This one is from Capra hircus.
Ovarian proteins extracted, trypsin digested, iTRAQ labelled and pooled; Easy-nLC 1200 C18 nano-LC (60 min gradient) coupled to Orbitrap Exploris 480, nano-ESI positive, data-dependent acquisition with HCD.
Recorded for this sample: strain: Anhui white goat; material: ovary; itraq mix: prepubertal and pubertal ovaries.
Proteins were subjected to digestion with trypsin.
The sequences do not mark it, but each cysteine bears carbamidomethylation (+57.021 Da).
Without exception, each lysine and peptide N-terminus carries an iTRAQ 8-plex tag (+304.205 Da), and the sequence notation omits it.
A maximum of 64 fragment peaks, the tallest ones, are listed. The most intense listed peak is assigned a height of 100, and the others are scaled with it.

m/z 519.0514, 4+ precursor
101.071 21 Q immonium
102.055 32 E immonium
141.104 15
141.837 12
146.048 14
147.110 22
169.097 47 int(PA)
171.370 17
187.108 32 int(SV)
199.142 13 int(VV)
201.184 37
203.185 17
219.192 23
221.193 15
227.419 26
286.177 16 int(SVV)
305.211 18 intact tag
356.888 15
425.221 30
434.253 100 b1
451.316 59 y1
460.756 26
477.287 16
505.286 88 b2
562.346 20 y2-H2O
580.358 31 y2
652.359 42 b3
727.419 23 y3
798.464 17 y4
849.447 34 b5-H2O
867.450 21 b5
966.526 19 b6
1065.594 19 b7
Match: EAFQSVVLPAFEK
Estimated confidence: very high
Modifications: only the fixed ones | Monoisotopic mass: 2072.1768 Da | Mass error: -0.1 ppm | Intensity explained: 69% | Taxon: Capra hircus | Observed mass: 2072.176 Da | Residues the ladder does not order: Q4-S5, L8-P9